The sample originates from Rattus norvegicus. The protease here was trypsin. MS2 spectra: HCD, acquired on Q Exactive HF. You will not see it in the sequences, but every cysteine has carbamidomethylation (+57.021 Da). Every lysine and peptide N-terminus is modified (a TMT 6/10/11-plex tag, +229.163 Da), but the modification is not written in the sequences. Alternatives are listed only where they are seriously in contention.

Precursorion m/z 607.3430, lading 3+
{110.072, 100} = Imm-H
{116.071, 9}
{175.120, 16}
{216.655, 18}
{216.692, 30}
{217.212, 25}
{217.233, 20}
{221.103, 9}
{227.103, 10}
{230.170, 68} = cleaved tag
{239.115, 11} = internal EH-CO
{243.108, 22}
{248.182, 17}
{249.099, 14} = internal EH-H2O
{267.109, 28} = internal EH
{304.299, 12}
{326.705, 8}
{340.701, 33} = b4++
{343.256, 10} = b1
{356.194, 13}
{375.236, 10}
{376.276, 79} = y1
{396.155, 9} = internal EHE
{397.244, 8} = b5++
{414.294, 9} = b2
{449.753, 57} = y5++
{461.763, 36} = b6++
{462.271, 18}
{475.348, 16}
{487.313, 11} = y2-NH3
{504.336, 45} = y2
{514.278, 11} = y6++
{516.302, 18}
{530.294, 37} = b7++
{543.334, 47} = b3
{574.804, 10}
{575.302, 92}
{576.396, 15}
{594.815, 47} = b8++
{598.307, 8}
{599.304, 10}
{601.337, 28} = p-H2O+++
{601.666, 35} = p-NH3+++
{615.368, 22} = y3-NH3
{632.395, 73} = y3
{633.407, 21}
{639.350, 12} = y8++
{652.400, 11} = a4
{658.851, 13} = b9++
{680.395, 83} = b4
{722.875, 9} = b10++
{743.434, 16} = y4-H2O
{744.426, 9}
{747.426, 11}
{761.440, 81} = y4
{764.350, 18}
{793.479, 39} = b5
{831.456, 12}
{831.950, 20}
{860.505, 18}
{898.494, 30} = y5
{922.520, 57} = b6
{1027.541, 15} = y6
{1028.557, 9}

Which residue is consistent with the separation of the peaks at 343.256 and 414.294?
Between the peaks lies a gap of 71.038, matching alanine (A), for which the residue mass is 71.037.

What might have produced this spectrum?
LAEHIEHEQQK (prob. 0.99)

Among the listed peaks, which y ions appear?
y1, y2, y3, y4, y5, y6 and y8.

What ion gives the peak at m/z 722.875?
The ion at m/z 722.875 is b10++, corresponding to the first 10 residues (LAEHIEHEQQ), charge 2+.